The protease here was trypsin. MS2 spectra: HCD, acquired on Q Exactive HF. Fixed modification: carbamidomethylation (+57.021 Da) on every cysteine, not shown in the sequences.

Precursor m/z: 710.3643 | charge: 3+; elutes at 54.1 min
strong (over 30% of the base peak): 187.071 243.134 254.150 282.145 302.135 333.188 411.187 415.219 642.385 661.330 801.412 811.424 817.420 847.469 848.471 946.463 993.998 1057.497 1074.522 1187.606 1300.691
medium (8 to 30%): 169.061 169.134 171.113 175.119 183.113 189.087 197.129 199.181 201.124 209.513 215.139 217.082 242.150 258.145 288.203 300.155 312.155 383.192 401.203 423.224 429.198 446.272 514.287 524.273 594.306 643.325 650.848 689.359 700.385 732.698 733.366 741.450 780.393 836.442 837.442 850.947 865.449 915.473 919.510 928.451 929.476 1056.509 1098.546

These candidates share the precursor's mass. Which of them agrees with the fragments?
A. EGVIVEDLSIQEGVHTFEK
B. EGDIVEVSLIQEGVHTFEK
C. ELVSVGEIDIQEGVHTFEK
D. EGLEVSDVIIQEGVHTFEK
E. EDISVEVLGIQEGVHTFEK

EGLEVSDVIIQEGVHTFEK (D). The matched b and y ions number 9 for A, 11 for B, 9 for C, 17 for D and 8 for E.

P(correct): 99%
Peaks accounted for:
169.061 b(2)-H2O
171.113 internal GL
187.071 b(2)
215.139 internal LE-CO
242.150 internal IQ
243.134 internal LE
258.145 y(2)-H2O
282.145 b(3)-H2O
300.155 b(3)
302.135 internal VSD
401.203 a(4)
411.187 b(4)-H2O
415.219 internal SDVI
423.224 y(3)
429.198 b(4)
524.273 y(4)
594.306 y(10) 2+
643.325 y(5)-H2O
650.848 y(11) 2+
661.330 y(5)
700.385 y(12) 2+
801.412 y(14) 2+
817.420 y(7)
850.947 y(15) 2+
915.473 y(16) 2+
928.451 y(8)-H2O
946.463 y(8)
1056.509 y(9)-H2O
1057.497 y(9)-NH3
1074.522 y(9)
1187.606 y(10)
1300.691 y(11)